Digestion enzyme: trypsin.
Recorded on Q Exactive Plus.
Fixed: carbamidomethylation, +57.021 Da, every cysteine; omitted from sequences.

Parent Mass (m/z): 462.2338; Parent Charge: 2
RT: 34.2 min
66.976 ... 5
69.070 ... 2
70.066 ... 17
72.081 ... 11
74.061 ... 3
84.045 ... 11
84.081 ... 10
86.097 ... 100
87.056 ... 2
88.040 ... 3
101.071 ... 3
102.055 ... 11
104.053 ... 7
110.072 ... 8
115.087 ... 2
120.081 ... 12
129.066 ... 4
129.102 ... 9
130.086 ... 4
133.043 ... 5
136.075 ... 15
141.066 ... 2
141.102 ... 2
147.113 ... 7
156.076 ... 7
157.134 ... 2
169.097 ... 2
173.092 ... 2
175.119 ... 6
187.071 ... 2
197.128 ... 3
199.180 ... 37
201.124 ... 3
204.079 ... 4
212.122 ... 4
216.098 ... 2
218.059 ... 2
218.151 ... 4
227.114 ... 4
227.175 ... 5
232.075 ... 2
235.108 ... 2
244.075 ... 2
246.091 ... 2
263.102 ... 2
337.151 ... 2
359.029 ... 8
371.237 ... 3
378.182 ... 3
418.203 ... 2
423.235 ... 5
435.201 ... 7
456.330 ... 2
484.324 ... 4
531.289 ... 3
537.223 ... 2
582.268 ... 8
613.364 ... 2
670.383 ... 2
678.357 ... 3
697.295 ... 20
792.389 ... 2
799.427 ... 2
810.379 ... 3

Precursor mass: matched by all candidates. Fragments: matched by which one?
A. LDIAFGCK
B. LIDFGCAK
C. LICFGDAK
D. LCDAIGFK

Answer: B
Looking at matched b and y ions, we get 3 for A, 8 for B, 5 for C and 2 for D.

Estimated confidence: 0.90
Fragment ions:
* 84.081 = K-NH3 immonium
* 86.097 = L/I immonium
* 88.040 = D immonium
* 120.081 = F immonium
* 129.102 = y1-H2O
* 130.086 = y1-NH3
* 133.043 = C(cam) immonium
* 147.113 = y1
* 199.180 = a2
* 201.124 = y2-NH3
* 204.079 = int(CA-CO)
* 218.059 = int(GC)
* 218.151 = y2
* 227.175 = b2
* 232.075 = int(CA)
* 235.108 = int(DF-CO)
* 263.102 = int(DF)
* 378.182 = y3
* 435.201 = y4
* 582.268 = y5
* 697.295 = y6
* 810.379 = y7